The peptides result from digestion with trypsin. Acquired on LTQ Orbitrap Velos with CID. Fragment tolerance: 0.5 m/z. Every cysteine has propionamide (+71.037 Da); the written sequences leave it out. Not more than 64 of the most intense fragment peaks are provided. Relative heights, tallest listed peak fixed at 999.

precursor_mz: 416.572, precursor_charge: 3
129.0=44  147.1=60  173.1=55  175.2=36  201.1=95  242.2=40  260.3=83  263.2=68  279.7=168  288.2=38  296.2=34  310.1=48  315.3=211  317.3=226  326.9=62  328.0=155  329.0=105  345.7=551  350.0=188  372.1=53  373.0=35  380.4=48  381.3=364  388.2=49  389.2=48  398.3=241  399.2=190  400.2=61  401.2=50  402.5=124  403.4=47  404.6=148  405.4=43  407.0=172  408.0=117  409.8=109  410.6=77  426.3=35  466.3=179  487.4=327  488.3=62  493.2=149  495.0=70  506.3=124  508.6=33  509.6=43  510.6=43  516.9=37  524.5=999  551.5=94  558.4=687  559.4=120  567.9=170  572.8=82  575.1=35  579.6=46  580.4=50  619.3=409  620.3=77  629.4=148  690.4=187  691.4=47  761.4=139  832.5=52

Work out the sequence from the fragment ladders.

Taking the precursor at m/z 416.572 with its charge of 3+, we get a neutral mass of 1246.694 Da.

The y series is read from the C-terminus and starts from water plus a proton (19.018):
y1 147.1: +128.1 = K/Q
y2 260.3: +113.2 = L/I
y3 317.3: +57.0 = G
y5 487.4: +170.1 = a mass that would fit A + V, or G + L/I
y6 558.4: +71.0 = A
y7 629.4: +71.0 = A
Last y ion to whole peptide (MH+): 618.3 = a gap, left open

b series, N-terminal residue first, counted from a proton (1.007):
b2 263.2: +262.2 = a mass that would fit D + F, or D + M(+15.99), or M + M, or V + Y
b? 506.3: +243.1 = a mass that would fit D + K/Q, or E + N, or G + W, or R + S
b? 619.3: +113.0 = L/I
b? 690.4: +71.1 = A
b? 761.4: +71.0 = A
b? 832.5: +71.1 = A

From b 832.5, y 317.3 and the neutral mass: 98.9 = V

The steps fix (262.2 Da)(243.1 Da)LAAAVGL(K/Q), where a mass stands for residues that they leave open. Mass does not tell L from I, so L stands for either.

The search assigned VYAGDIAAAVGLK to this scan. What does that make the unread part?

262.2 Da is VY, whose residues add up to 262.132.
243.1 Da is AGD, whose residues add up to 243.086.
Peptide mass: 1246.692 Da (calculated).

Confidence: almost certain, 99%
Ion assignments: {"147.1": "y1", "260.3": "y2", "317.3": "y3", "487.4": "y5", "558.4": "y6", "279.7": "y6^2", "629.4": "y7", "315.3": "y7^2", "493.2": "y11^2", "575.1": "y12^2", "263.2": "b2", "506.3": "b5", "619.3": "b6", "690.4": "b7", "345.7": "b7^2", "761.4": "b8", "381.3": "b8^2", "832.5": "b9", "466.3": "b10^2", "495.0": "b11^2", "551.5": "b12^2", "398.3": "y4-H2O", "559.4": "y6 iso1", "620.3": "b6 iso1", "691.4": "b7 iso1"}